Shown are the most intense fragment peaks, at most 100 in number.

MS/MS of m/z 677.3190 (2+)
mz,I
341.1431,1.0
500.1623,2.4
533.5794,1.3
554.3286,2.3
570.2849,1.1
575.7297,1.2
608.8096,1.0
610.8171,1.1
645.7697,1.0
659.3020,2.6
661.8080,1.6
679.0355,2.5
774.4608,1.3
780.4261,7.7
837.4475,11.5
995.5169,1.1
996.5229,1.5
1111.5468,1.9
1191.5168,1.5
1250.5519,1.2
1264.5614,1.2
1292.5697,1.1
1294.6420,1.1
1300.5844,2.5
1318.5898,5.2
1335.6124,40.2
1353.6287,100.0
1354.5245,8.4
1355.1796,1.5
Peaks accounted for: y4 (554.3286), y6 (780.4261), y7 (837.4475), y9 (995.5169), b5-NH3 (500.1623), parent (1353.6287)
Best match: QDDGTGPEK[hydroxyisobutyryl]IAH - about even
Observed mass: 1352.623 Da

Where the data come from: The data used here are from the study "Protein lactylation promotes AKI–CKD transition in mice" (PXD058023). organism=Mus musculus. Experimental condition: material: kidney. Protease used: trypsin. MS used: timsTOF Pro. The software merged each recognised isotope cluster into one peak at charge 1.